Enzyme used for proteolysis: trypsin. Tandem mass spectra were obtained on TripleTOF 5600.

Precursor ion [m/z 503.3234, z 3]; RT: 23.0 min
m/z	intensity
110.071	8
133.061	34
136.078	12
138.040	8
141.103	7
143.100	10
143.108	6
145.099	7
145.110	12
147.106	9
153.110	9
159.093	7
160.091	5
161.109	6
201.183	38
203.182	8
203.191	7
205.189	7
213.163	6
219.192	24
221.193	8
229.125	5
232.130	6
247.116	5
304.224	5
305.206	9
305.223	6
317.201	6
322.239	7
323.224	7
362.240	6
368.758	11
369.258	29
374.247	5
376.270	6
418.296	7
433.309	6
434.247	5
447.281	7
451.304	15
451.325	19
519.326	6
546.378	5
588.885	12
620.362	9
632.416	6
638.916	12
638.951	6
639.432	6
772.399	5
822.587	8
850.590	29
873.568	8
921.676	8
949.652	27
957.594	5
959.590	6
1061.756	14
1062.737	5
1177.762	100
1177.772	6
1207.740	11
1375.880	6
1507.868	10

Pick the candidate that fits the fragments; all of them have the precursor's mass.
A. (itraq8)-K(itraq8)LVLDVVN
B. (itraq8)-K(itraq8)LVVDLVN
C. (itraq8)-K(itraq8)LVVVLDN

A

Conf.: secure
Annotated peaks: y1 (133.06); y2 (232.13); b1^2 (369.26); b2 (850.59); b3 (949.65); b4 (1062.74); b5 (1177.77); b6^2 (638.92); b7 (1375.88); a2 (822.59); a3 (921.68)